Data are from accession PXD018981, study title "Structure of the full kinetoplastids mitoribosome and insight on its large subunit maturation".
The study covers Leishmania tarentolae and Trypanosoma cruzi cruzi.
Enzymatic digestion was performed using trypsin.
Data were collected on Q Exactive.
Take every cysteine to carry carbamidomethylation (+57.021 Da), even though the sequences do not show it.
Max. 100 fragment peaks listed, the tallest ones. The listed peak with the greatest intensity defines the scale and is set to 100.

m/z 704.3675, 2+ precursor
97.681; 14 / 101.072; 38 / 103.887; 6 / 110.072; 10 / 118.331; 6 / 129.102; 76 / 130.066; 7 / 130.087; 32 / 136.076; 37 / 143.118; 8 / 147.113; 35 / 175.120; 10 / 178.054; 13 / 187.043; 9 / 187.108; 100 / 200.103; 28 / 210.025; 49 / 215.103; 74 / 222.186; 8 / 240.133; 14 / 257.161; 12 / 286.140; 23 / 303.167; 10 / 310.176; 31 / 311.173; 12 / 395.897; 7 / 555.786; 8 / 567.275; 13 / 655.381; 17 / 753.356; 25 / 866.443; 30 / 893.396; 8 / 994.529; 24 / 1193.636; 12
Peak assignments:
147.11 y1
310.18 y2
567.28 y4
753.36 y5
866.44 y6
994.53 y7
1193.64 y9
215.10 b2
286.14 b3
655.38 b6
129.10 y1-H2O
130.09 y1-NH3
187.11 a2
200.10 int(AQ)
257.16 int(QK)
101.07 imm Q
136.08 imm Y
Call: DVAQKLWEQYK [confident, 99%]
PTMs: none | Molecular formula: C65H98N16O19 | Monoisotopic mass: 1406.7194 Da | Mass error: +0.7 ppm | Intensity explained: 75% | Bonds covered: 8 of 10 | Precursor neutral mass: 1406.720 Da | Residues whose order the peaks leave open: D1-V2, E8-Q9